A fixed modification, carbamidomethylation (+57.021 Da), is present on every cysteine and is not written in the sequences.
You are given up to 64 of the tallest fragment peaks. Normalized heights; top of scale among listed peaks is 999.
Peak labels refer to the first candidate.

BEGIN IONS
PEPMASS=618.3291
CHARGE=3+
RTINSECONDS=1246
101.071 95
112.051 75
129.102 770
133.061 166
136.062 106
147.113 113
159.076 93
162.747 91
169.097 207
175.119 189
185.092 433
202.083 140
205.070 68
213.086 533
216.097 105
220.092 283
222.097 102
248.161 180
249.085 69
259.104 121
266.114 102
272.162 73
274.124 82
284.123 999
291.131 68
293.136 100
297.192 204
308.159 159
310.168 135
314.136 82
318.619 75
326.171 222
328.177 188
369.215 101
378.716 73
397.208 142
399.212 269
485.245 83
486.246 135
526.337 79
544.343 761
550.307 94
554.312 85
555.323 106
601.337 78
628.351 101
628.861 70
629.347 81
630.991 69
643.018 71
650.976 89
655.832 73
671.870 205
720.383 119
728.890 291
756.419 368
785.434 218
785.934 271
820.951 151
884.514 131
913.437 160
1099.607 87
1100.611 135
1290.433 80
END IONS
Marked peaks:
m/z 147.113: y1 +K
m/z 248.161: y2 +T
m/z 544.343: y5 +PAK
m/z 756.419: y7 +PD
m/z 378.716: y7++
m/z 884.514: y8 +K
m/z 1099.607: y10 +SQ
m/z 550.307: y10++
m/z 628.351: y12++ +GV
m/z 671.870: y13++ +S
m/z 728.890: y14++ +N
m/z 785.434: y15++ +L
m/z 820.951: y16++ +A
m/z 213.086: b2 +DP
m/z 284.123: b3 +A
m/z 397.208: b4 +L
m/z 129.102: y1-H2O
m/z 526.337: y5-H2O
m/z 720.383: y14-NH3++
m/z 266.114: b3-H2O
m/z 185.092: a2
m/z 369.215: a4
m/z 169.097: int(PA)
m/z 202.083: int(NS)
m/z 216.097: int(SQ)
m/z 259.104: int(NSG)
m/z 297.192: int(PAK)
m/z 101.071: imm. Q
m/z 785.934: y15++ 13C
ID: DPALNSGVSQKPDPAKTK
Reliability: 0.99
Mods: none; Molecular formula: C79H133N23O28; Calculated monoisotopic mass: 1851.9690 Da; Explained intensity: 64%; Bonds covered: 11 of 17; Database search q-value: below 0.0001; Organism: Homo sapiens

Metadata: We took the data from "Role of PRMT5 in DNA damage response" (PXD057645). The analysed material came from Homo sapiens. Protease used: trypsin. Acquired on Orbitrap Exploris 240 with HCD.